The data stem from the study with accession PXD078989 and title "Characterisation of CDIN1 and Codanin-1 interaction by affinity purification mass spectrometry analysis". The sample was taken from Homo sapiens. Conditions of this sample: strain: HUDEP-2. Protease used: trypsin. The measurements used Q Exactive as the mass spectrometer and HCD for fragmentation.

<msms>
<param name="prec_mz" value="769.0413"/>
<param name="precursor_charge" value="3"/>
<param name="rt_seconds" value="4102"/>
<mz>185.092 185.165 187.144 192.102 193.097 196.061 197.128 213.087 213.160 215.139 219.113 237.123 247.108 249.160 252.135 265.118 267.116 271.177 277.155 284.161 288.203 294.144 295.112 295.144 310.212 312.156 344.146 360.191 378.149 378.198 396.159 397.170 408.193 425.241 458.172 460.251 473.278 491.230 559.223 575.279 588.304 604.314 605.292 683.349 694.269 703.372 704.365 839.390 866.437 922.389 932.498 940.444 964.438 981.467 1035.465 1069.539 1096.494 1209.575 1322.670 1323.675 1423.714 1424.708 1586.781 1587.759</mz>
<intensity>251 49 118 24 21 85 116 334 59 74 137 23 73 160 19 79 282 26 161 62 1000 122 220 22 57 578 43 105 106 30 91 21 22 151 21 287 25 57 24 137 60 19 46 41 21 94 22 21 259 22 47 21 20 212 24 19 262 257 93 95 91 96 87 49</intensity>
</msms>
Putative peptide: DPVLYMYTLLDDYKDGDLR [very high, 99%]
Modifications: none
Theoretical neutral mass: 2304.0984 Da
Mass error: +1.6 ppm
Intensity explained: 89%
Protein: Spindlin-4 (SPIN4, Q56A73)
Position in protein: 159-177
Precursor neutral mass: 2304.102 Da
Residues the ladder does not order: D1-P2, G16-D17, L18-R19
Matched peaks: 288.20 is y2; 460.25 is y4; 575.28 is y5; 703.37 is y6; 866.44 is y7; 981.47 is y8; 1096.49 is y9; 1209.58 is y10; 605.29 is y10²⁺; 1322.67 is y11; 1423.71 is y12; 1586.78 is y13; 213.09 is b2; 312.16 is b3; 425.24 is b4; 588.30 is b5; 271.18 is y2-NH3; 964.44 is y8-NH3; 294.14 is b3-H2O; 185.09 is a2; 284.16 is a3; 185.17 is internal-VL-CO; 187.14 is internal-TL-CO; 197.13 is internal-PV; 213.16 is internal-VL; 215.14 is internal-TL; 237.12 is internal-YT-CO; 247.11 is internal-YT-H2O; 249.16 is internal-LY-CO; 265.12 is internal-YT; 267.12 is internal-YM-CO; 277.16 is internal-LY; 295.11 is internal-YM; 310.21 is internal-PVL; 344.15 is internal-LDD; 378.15 is internal-MYT-H2O; 396.16 is internal-MYT; 408.19 is internal-LYM; 458.17 is internal-YMY; 473.28 is internal-PVLY; 559.22 is internal-YMYT; 604.31 is internal-PVLYM; 1323.68 is y11 13C; 1424.71 is y12 13C